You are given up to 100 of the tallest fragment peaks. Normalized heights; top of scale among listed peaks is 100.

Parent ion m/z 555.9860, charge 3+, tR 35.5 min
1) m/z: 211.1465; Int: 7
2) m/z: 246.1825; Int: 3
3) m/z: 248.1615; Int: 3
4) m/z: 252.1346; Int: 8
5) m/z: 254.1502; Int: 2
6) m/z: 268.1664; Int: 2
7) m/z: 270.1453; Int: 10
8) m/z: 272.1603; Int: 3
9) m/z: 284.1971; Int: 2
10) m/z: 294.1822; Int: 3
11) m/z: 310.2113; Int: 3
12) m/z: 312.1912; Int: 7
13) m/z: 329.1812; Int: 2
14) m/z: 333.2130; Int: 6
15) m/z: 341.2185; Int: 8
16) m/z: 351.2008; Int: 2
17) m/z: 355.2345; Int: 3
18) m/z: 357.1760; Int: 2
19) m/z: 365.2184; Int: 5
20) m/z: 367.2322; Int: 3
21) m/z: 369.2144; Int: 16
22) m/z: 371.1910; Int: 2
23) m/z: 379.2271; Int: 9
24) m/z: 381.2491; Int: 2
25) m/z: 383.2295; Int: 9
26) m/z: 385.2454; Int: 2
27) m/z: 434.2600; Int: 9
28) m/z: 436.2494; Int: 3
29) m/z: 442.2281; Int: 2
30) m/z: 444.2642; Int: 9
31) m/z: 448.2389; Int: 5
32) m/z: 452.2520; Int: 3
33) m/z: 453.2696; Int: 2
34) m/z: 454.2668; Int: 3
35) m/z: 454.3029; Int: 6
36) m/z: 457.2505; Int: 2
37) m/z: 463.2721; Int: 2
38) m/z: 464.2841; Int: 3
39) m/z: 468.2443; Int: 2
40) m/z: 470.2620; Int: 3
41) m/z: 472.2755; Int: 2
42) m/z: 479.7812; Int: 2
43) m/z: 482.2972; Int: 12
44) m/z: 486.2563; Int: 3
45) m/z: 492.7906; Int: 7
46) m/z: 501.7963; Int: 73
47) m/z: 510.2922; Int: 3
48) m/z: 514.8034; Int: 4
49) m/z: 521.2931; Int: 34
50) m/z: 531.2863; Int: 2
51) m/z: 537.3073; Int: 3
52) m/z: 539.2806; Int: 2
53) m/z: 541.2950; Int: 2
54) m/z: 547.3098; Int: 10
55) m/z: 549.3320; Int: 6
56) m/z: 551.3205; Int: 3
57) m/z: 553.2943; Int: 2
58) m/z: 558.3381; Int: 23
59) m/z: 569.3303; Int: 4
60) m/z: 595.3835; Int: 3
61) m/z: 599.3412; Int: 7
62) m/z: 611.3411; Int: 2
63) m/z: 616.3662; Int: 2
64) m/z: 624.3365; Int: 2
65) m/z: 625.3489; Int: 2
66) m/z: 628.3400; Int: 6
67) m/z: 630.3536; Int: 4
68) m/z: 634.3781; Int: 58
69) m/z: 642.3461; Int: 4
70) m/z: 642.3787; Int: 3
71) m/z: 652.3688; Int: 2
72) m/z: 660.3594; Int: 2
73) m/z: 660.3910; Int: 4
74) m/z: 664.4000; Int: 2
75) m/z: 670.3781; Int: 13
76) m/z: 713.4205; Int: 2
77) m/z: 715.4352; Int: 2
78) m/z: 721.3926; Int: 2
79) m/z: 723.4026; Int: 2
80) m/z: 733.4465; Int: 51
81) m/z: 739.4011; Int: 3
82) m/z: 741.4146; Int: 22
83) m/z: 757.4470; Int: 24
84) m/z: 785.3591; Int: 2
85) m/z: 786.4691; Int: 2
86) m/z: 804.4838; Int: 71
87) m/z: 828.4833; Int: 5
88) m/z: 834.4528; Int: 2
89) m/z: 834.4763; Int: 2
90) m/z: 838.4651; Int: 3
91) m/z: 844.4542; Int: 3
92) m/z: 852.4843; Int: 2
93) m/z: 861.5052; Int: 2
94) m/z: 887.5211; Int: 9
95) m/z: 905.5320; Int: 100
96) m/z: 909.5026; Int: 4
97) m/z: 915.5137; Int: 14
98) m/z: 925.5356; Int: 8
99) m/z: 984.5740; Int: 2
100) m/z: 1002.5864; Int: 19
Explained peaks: 248.1615 [y2], 379.2271 [y7^2], 448.2389 [y4], 454.2668 [y9-H2O^2], 463.2721 [y9^2], 468.2443 [b4-H2O], 486.2563 [b4], 547.3098 [y5], 551.3205 [b11-H2O^2], 599.3412 [b5], 642.3787 [y6-H2O], 652.3688 [b6-H2O], 660.3910 [y6], 670.3781 [b6], 713.4205 [a7], 723.4026 [b7-H2O], 741.4146 [b7], 757.4470 [y7], 828.4833 [y8], 838.4651 [b8], 909.5026 [b9], 925.5356 [y9]
Shortlist: {"KEEVLAAPAPIVAETK": 0.99}
Formula: C75H128N18O24
Calculated monoisotopic mass: 1664.9349 Da
Mass error: +0.8 ppm
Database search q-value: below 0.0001
Measured neutral mass: 1664.936 Da

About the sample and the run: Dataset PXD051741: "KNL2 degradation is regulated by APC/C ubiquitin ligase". Biological source: Arabidopsis thaliana. The sample: extract: IgG bead affinity purification, in-gel tryptic digest. The digesting enzyme was trypsin. MS used: maXis.